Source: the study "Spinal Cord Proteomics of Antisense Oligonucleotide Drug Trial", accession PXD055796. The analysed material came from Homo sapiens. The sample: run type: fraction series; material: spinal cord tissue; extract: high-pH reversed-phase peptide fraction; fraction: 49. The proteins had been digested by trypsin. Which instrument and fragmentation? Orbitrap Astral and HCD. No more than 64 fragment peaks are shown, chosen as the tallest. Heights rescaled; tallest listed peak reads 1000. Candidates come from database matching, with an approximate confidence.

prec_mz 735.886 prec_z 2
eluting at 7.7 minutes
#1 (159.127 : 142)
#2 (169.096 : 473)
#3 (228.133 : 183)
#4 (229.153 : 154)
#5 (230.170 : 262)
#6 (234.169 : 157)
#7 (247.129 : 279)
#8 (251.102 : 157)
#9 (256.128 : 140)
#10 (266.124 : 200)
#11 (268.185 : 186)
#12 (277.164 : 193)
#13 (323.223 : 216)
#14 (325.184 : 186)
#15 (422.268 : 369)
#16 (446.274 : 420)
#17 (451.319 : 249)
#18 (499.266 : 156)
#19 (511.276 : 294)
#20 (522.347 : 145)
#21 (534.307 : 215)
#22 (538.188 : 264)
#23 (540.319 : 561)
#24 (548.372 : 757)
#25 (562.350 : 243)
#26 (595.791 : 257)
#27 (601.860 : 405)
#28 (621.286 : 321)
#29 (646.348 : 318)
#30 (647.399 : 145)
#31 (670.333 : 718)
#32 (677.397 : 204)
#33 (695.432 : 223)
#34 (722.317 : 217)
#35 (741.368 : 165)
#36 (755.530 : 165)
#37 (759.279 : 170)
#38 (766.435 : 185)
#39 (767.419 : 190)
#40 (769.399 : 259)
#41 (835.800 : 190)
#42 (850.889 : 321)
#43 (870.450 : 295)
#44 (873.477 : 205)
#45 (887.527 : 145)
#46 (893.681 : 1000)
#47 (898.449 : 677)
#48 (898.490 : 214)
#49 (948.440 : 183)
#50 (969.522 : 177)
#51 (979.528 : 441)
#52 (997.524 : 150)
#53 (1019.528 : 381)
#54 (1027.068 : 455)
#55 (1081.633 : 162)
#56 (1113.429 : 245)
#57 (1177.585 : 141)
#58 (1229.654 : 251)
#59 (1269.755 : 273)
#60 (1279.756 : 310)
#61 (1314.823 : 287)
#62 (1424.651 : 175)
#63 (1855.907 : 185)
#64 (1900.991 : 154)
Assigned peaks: 670.333 [b3 +[TMTpro]-YSD] | 769.399 [b4 +V] | 898.449 [b5 +E] | 997.524 [b6 +V] | 870.450 [a5] | 969.522 [a6]
Assignment: [TMTpro]-YSDVEVPASVT
How sure: uncertain
Competing matches: none
Observed mass: 1469.757 Da